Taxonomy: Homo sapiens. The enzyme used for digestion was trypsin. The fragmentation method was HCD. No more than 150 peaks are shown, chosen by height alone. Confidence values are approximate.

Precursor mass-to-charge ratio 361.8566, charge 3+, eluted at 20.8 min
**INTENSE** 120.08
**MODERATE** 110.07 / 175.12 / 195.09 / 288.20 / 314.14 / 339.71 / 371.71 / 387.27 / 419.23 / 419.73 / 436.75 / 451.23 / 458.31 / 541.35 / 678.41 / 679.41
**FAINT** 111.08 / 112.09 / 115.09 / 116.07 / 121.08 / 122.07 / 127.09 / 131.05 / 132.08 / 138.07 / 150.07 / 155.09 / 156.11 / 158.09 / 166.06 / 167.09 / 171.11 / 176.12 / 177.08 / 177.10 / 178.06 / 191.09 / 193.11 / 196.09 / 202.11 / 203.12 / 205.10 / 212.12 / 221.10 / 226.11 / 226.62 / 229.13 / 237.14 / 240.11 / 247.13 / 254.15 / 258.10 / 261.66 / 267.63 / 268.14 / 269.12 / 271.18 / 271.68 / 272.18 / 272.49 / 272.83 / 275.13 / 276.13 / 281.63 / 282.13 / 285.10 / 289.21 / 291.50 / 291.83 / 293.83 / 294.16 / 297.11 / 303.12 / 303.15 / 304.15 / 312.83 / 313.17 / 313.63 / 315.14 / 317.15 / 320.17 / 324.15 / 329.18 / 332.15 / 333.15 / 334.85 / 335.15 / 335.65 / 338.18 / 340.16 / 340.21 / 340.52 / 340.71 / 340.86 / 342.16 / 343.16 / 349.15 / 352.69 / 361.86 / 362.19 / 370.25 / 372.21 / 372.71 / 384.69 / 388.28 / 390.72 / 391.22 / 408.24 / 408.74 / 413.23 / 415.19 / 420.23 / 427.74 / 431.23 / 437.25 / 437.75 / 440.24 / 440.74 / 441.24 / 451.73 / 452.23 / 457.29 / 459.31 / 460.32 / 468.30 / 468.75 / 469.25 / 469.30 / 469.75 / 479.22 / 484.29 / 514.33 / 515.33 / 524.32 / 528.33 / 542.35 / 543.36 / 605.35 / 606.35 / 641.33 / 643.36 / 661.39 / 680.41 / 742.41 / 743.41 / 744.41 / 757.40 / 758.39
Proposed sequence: FGHHM[Oxidation]AVLR - near certain
Calculated monoisotopic mass: 1082.5444 Da | Precursor error: +3.3 ppm | Bond coverage: 8 of 8 | Species: Homo sapiens
Identified fragments: 110.07 (immonium H) | 111.08 (immonium H iso1) | 112.09 (immonium R-NH3) | 120.08 (immonium F) | 121.08 (immonium F iso1) | 158.09 (y1-NH3) | 167.09 (int GH-CO) | 171.11 (int AV) | 175.12 (y1) | 176.12 (y1 iso1) | 177.10 (a2) | 195.09 (int GH) | 196.09 (int GH iso1) | 205.10 (b2) | 240.11 (b4++) | 247.13 (int HH-CO) | 271.18 (y2-NH3) | 272.18 (y2-NH3 iso1) | 275.13 (int HH) | 276.13 (int HH iso1) | 285.10 (int HM[Oxidation]) | 288.20 (y2) | 289.21 (y2 iso1) | 293.83 (y7+++) | 294.16 (y7+++ iso1) | 312.83 (y8+++) | 313.17 (y8+++ iso1) | 313.63 (b5++) | 324.15 (b3-H2O) | 332.15 (int GHH) | 333.15 (int GHH iso1) | 339.71 (y6-CH4SO++) | 340.21 (y6-CH4SO++ iso1) | 340.52 (p-CH4SO+++) | 340.71 (y6-CH4SO++ iso2) | 340.86 (p-CH4SO+++ iso1) | 342.16 (b3) | 343.16 (b3 iso1) | 349.15 (b6++) | 361.86 (p+++) | 362.19 (p+++ iso1) | 370.25 (y3-NH3) | 371.71 (y6++) | 372.21 (y6++ iso1) | 372.71 (y6++ iso2) | 387.27 (y3) | 388.28 (y3 iso1) | 408.24 (y7-CH4SO++) | 408.74 (y7-CH4SO++ iso1) | 431.23 (int M[Oxidation]AVL) | 436.75 (y8-CH4SO++) | 437.25 (y8-CH4SO++ iso1) | 437.75 (y8-CH4SO++ iso2) | 440.24 (y7++) | 440.74 (y7++ iso1) | 441.24 (y7++ iso2) | 458.31 (y4) | 459.31 (y4 iso1) | 460.32 (y4 iso2) | 468.75 (y8++) | 469.25 (y8++ iso1) | 479.22 (b4) | 541.35 (y5-CH4SO) | 542.35 (y5-CH4SO iso1) | 543.36 (y5-CH4SO iso2) | 605.35 (y5) | 606.35 (y5 iso1) | 678.41 (y6-CH4SO) | 679.41 (y6-CH4SO iso1) | 680.41 (y6-CH4SO iso2) | 742.41 (y6) | 743.41 (y6 iso1) | 744.41 (y6 iso2)